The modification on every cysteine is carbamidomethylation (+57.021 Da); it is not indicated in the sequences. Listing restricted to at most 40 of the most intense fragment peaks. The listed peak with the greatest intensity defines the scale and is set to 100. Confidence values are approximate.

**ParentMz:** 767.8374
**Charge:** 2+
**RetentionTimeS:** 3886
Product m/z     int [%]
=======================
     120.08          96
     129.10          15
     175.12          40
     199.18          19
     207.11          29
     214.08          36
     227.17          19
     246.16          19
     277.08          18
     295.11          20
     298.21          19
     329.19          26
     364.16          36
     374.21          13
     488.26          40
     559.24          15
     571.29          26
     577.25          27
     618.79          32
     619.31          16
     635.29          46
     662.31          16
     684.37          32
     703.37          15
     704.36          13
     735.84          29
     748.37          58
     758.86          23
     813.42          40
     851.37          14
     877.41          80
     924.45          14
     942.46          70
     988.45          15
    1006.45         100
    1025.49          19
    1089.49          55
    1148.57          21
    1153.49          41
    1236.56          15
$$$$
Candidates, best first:
  FSFM[Oxidation]EELM[Oxidation]NQAR - 99%
Elemental formula: C65H99N17O22S2
Calculated mass: 1533.6592 Da
Mass error: +0.7 ppm
Intensity explained: 74%
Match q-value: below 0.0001
Measured neutral mass: 1533.660 Da
Order taken from the database: F1-F3
Peaks accounted for:
  120.08 Imm-F
  175.12 y1
  207.11 a2
  246.16 y2
  277.08 internal M[Oxidation]E
  295.11 internal FM[Oxidation]
  364.16 b3-H2O
  374.21 y3
  488.26 y4
  571.29 y5-CH4SO
  577.25 y9(2+)
  635.29 y5
  684.37 y6-CH4SO
  735.84 parent-CH4SO(2+)
  748.37 y6
  813.42 y7-CH4SO
  877.41 y7
  942.46 y8-CH4SO
  988.45 y8-H2O
  1006.45 y8
  1089.49 y9-CH4SO
  1153.49 y9
  1236.56 y10-CH4SO

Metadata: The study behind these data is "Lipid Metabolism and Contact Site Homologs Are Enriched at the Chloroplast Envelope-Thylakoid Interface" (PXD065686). This sample is of Lathyrus oleraceus origin. The sample: material: chloroplast membrane fraction; extract: sucrose gradient membrane fraction, in-gel tryptic digest. Digestion enzyme: trypsin. Note that the instrument was Orbitrap Eclipse.